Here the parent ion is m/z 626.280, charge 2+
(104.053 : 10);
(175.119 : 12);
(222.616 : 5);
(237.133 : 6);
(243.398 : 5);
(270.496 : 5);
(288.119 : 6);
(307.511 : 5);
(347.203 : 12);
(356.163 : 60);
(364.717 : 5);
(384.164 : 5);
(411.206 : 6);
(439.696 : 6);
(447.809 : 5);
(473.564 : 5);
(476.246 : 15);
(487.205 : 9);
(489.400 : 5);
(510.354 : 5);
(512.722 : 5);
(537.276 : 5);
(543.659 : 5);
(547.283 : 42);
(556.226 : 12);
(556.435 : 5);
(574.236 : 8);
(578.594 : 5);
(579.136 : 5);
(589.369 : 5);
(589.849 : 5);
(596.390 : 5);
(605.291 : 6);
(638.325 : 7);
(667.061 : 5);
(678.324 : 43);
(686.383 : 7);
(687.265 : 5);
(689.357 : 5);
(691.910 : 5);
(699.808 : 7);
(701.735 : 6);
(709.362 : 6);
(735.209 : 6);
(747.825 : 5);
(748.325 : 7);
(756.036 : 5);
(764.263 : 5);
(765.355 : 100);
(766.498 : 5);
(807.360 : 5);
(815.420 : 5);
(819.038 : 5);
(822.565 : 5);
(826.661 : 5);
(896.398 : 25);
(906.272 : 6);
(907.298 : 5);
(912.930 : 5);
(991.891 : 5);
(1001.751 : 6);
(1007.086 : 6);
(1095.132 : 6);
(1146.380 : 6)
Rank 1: (-17.03)-QLMMSMAEATR (secure)
Bonds covered: 7 of 10
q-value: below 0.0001
Order not shown by the fragments: Q1-M3, A9-T10
Peak assignments: 765.355 [y7] | 356.163 [b3] | 678.324 [y6] | 547.283 [y5] | 896.398 [y8] | 476.246 [y4] | 175.119 [y1] | 556.226 [b5-H2O] | 347.203 [y3] | 104.053 [immonium M] | 487.205 [b4] | 574.236 [b5] | 748.325 [y7-NH3] | 439.696 [y8-H2O++] | 687.265 [b6-H2O]

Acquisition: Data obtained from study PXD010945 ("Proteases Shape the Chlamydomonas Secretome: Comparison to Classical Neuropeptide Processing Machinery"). Source organism: Chlamydomonas reinhardtii. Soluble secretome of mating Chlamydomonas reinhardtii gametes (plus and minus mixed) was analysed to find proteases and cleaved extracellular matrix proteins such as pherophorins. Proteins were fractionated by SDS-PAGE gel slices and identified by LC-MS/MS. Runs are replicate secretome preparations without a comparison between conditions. The peptides come from proteins digested with trypsin. Analysis was carried out on Orbitrap Fusion.